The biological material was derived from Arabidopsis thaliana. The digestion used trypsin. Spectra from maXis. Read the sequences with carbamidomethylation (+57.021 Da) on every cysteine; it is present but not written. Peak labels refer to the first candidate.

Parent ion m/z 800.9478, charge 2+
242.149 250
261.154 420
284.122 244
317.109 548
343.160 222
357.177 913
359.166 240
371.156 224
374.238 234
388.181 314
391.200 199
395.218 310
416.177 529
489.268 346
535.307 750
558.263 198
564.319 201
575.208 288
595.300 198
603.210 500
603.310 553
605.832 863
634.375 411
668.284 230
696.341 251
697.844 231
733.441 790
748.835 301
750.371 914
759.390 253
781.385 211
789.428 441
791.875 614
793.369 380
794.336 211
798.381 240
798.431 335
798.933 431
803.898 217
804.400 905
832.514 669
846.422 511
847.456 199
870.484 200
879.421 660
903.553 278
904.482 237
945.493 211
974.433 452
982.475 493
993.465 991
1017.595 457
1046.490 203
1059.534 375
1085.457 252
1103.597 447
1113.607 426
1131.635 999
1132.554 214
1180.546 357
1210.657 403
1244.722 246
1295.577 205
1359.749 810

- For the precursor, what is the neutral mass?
  1599.881 Da, i.e. (m/z − 1.00728) × 2.

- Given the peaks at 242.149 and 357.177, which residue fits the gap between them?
  Gap 115.028: aspartate (D), residue mass 115.027.

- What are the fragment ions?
  535.307 y5
634.375 y6 +V
733.441 y7 +V
832.514 y8 +V
903.553 y9 +A
1017.595 y10 +N
1131.635 y11 +N
1244.722 y12 +L
1359.749 y13 +D
242.149 b2 +LQ
357.177 b3 +D
343.160 int(DLN)

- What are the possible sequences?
  LQDLNNAVVVSSLTK [0.99]
Looks chimeric with: SDNVQGTLSYCINVSHSFVNR [z=3] - b3 317.109, b4 416.177, y6 759.390, y7 846.422, y8 945.493, y9 1059.534